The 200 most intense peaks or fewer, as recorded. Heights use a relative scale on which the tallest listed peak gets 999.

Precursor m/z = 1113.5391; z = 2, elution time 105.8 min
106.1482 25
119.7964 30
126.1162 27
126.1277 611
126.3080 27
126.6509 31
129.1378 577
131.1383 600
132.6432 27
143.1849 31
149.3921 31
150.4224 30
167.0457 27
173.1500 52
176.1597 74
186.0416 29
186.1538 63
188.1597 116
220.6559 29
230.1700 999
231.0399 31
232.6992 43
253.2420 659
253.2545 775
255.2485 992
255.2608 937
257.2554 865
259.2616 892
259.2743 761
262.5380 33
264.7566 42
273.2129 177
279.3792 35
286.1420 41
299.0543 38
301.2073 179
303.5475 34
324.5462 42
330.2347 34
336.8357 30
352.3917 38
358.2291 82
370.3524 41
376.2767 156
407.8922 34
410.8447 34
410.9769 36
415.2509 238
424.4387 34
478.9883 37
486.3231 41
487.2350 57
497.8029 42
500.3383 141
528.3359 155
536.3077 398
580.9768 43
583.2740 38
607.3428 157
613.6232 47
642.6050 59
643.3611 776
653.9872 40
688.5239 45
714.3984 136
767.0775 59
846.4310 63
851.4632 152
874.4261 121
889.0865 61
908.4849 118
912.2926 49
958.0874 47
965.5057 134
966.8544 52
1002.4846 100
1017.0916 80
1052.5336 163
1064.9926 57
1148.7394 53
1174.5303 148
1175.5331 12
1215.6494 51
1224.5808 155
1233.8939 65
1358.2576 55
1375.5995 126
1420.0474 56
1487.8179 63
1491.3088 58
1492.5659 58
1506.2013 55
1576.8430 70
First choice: (+229.16)-AGGIDAC(+57.02)QGDSGGPFAC(+57.02)K(+229.16)
P(correct): 99%
Formula: C87[13C]8H150N24[15N]2O31S2; Monoisotopic mass: 2225.0611 Da; Explained intensity: 44%; Cleavages seen: 15 of 17; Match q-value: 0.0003; From protein: Trypsin (MGAL_10B010590, A0A8B6E662); Neutral mass: 2225.064 Da; Order taken from the database: G9-D10, P14-F15
Peak assignments: 376.2767: y1; 536.3077: y2; 607.3428: y3; 851.4632: y5; 908.4849: y6; 965.5057: y7; 1052.5336: y8; 1224.5808: y10; 301.2073: b1; 358.2291: b2; 415.2509: b3; 528.3359: b4; 643.3611: b5; 714.3984: b6; 874.4261: b7; 1002.4846: b8; 1174.5303: b10; 1375.5995: b13; 273.2129: a1; 330.2347: a2; 500.3383: a4; 846.4310: a7; 286.1420: internal GID; 230.1700: whole tag; 126.1162: reporter ion; 126.1277: reporter ion; 129.1378: reporter ion; 131.1383: reporter ion; 1175.5331: b10+i

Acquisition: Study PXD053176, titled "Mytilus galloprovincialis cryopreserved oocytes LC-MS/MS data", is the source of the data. The sample is from Mytilus galloprovincialis. Conditions of this sample: material: oocytes; multiplexed conditions: seawater control, DMSO 1.5 M, ethylene glycol 1.5 M, each cryoprotectant with flash freezing or monitored slow freezing; fraction: 4. Protease for the digest: trypsin. MS/MS acquired on LTQ Orbitrap Elite.